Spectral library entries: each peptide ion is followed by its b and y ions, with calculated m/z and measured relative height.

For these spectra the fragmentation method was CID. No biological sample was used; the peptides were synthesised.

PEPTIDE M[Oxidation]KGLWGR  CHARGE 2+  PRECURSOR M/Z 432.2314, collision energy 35
175.119 2 y1
232.140 11 y2
276.138 21 b2
333.159 5 b3
358.714 5 y6++
418.220 26 y3
446.243 5 b4
531.304 13 y4
588.325 100 y5
632.323 3 b5
689.344 2 b6
716.420 10 y6

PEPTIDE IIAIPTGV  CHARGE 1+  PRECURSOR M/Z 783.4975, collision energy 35
276.155 2 y3
298.213 6 b3
373.208 100 y4
411.297 7 b4
486.292 8 y5
508.349 1 b5
557.329 5 y6
609.397 2 b6
666.419 6 b7

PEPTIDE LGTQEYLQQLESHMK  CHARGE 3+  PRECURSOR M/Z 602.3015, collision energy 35
272.160 6 b3
278.153 9 y2
372.689 6 y6++
400.219 4 b4
415.212 2 y3
436.718 6 y7++
500.748 6 y8++
502.244 15 y4
529.262 6 b5
557.290 15 y9++
631.287 32 y5
638.821 32 y10++
692.325 4 b6
703.343 64 y11++
744.371 21 y6
764.376 9 b13++
767.372 53 y12++
805.409 4 b7
817.896 60 y13++
829.896 4 b14++
846.406 100 y14++
872.429 17 y7
1000.488 2 y8
1061.526 2 b9

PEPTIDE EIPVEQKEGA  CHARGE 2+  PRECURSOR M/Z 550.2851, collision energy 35
243.134 4 b2
404.214 4 y4
412.729 1 b7++
429.222 100 y8++
439.255 1 b4
477.251 4 b8++
485.764 3 y9++
505.761 3 b9++
532.273 18 y5
661.315 5 y6
760.384 1 y7
857.436 17 y8

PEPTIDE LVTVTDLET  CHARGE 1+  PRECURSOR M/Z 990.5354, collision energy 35
413.276 3 b4
514.324 3 b5
578.267 8 y5
629.350 17 b6
677.335 5 y6
742.435 46 b7
778.383 12 y7
871.477 100 b8

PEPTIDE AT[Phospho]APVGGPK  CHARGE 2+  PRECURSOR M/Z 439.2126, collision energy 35
244.166 2 y2
253.058 16 b2
277.668 11 y6++
301.187 4 y3
313.187 6 y7++
324.096 5 b3
358.208 16 y4
403.694 3 y8++
421.148 6 b4
457.277 3 y5
520.217 4 b5
554.330 100 y6
577.238 1 b6
625.367 52 y7
806.381 2 y8